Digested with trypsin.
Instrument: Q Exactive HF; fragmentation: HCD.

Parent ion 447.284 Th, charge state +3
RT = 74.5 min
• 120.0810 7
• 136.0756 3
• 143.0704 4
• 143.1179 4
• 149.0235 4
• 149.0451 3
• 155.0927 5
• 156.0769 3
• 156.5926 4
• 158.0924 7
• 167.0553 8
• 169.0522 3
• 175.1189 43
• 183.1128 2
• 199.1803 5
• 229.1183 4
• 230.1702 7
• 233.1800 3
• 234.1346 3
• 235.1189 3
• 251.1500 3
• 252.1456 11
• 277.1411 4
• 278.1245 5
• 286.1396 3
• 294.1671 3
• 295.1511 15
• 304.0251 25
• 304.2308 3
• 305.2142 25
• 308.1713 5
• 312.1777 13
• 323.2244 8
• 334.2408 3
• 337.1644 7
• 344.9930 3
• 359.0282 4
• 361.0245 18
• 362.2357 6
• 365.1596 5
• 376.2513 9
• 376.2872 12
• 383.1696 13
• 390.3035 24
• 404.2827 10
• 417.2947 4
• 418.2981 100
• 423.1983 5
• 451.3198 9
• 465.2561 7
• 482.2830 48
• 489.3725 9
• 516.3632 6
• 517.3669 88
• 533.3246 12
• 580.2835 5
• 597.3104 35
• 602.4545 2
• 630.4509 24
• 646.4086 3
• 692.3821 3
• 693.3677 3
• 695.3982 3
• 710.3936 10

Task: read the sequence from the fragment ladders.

Precursor m/z 447.284, charge 3+, neutral mass 1338.830 Da.

We read the y series from the C-terminus, starting from water plus a proton (19.018):
y1 175.1189: +156.1011 = R
y2 312.1777: +137.0588 = H
y4 482.2830: +170.1053 = possibly A + V, or G + L/I (order not shown)
y5 597.3104: +115.0274 = D
y6 710.3936: +113.0832 = L/I
From the final y ion to the whole peptide (MH+): 629.44 = unidentified residues

b series, read from the N-terminus, starting from a proton (1.007):
b1 418.2981: +417.2908 = L/I with the terminal +304.21
b2 517.3669: +99.0688 = V
b3 630.4509: +113.0840 = L/I

What the steps support is (tmtpro)-LVLLD[170.1053]HR; they leave the rest open. Leu and Ile weigh the same, so both are written L.

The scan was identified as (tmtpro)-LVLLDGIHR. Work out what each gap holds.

170.1053 Da is GI, whose residues add up to 170.106.
The peptide's calculated mass is 1338.831 Da.

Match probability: 99%
Labelled peaks: {"b1+": 418.2981, "b2+": 517.3669, "y4+": 482.2830, "y1+": 175.1189, "y5+": 597.3104, "tag ion": 305.2142, "b3+": 630.4509, "a1+": 390.3035, "y2-NH3+": 295.1511, "y2+": 312.1777, "y6+": 710.3936, "a2+": 489.3725, "y1-NH3+": 158.0924, "y4-NH3+": 465.2561, "int GIH": 308.1713, "y5-NH3+": 580.2835, "int DGIH": 423.1983, "int LD": 229.1183, "y2++": 156.5926, "y6-NH3+": 693.3677, "int IH": 251.1500, "y2-H2O+": 294.1671, "int LDG": 286.1396, "y6-H2O+": 692.3821, "a3+": 602.4545}